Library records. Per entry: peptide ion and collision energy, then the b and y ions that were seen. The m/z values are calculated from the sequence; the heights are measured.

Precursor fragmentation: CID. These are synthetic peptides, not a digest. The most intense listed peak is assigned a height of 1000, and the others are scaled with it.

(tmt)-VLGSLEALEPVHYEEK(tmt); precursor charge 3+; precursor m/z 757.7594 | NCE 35
329.24:90 b1;
376.28:200 y1;
442.32:70 b2;
467.75:20 y5++;
499.34:50 b3;
505.32:290 y2;
517.28:30 y6++;
565.81:810 y7++;
586.38:130 b4;
630.33:60 y8++;
634.36:640 y3;
699.46:170 b5;
722.39:240 y10++;
737.93:320 b12++;
786.91:30 y11++;
797.42:1000 y4;
819.46:170 b13++;
828.50:360 b6;
843.45:20 y12++;
883.98:120 b14++;
886.97:20 y13++;
899.54:540 b7;
915.48:120 y14++;
934.48:410 y5;
948.50:190 b15++;
972.02:80 y15++;
1012.62:300 b8;
1033.55:90 y6;
1130.60:550 y7;
1141.67:940 b9;
1238.72:20 b10;
1259.65:70 y8;
1337.79:240 b11;
1372.73:20 y9

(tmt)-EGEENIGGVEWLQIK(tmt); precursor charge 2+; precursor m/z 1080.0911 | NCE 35
359.21:170 b1;
376.28:710 y1;
416.23:90 b2;
489.36:320 y2;
545.28:330 b3;
601.36:20 y8++;
617.42:470 y3;
674.32:440 b4;
686.41:90 y10++;
730.50:390 y4;
743.43:20 y11++;
788.36:930 b5;
872.48:70 y13++;
900.99:70 y14++;
901.45:760 b6;
916.58:690 y5;
958.47:360 b7;
1015.49:410 b8;
1045.62:620 y6;
1114.56:570 b9;
1144.69:150 y7;
1201.71:260 y8;
1243.60:770 b10;
1258.74:1000 y9;
1371.82:260 y10;
1429.68:250 b11;
1485.86:240 y11;
1542.76:390 b12;
1614.91:190 y12;
1670.82:380 b13;
1743.95:30 y13;
1783.91:220 b14;
1800.97:170 y14

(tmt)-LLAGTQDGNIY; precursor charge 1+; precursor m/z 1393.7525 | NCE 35
456.34:110 b2;
527.38:140 b3;
584.40:70 b4;
685.44:110 b5;
813.50:140 b6;
928.53:980 b7;
938.42:20 y9;
985.55:90 b8;
1051.51:50 y10;
1099.59:740 b9;
1212.68:1000 b10

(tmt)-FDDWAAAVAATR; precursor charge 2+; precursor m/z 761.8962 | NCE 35
330.20:10 y7++;
377.24:60 b1;
418.24:30 y4;
458.75:30 y9++;
492.27:270 b2;
517.31:30 y5;
588.35:60 y6;
607.29:770 b3;
659.38:80 y7;
730.42:170 y8;
793.37:90 b4;
864.41:130 b5;
916.50:1000 y9;
935.45:130 b6;
1006.48:190 b7;
1031.53:340 y10;
1105.55:120 b8;
1146.55:130 y11;
1176.59:80 b9;
1247.63:40 b10;
1348.67:50 b11

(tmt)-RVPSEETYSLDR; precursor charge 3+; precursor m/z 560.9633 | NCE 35
175.12:120 y1;
193.64:20 b1++;
290.15:10 y2;
335.22:20 b4++;
386.27:40 b1;
399.74:150 b5++;
403.23:30 y3;
464.26:150 b6++;
485.34:20 b2;
490.26:120 y4;
506.73:40 y8++;
514.78:80 b7++;
550.25:40 y9++;
582.39:40 b3;
596.31:60 b8++;
639.83:130 b9++;
653.33:110 y5;
696.37:110 b10++;
753.89:810 b11++;
754.37:1000 y6;
798.47:10 b5;
883.42:70 y7;
927.51:10 b6;
1012.46:10 y8;
1196.54:10 y10

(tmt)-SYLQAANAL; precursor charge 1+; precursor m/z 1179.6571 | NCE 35
480.27:110 b2;
593.35:200 b3;
721.41:460 b4;
792.45:470 b5;
863.46:530 y8;
977.53:610 b7;
1048.56:1000 b8